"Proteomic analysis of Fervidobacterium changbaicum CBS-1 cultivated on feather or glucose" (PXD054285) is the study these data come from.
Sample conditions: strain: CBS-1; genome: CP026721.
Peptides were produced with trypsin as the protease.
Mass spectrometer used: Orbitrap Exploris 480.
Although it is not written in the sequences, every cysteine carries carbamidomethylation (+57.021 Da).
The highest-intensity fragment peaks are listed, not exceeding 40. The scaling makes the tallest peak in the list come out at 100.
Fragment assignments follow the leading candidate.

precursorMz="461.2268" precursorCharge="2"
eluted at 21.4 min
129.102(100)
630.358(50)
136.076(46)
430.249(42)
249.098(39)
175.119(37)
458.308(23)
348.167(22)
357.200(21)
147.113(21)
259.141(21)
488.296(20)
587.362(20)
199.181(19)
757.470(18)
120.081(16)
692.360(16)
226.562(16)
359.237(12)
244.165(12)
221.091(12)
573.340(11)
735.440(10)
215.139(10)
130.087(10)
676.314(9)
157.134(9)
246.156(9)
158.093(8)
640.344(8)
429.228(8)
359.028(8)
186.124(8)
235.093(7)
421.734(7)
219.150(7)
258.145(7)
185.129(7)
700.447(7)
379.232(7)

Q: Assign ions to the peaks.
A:
630.358  y6
175.119  y1
458.308  y4
359.237  y3
573.340  y5
246.156  y2
158.093  y1-NH3
429.228  p-CH4SO++

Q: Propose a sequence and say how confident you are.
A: GSM[Oxidation]GDVLAR (99%)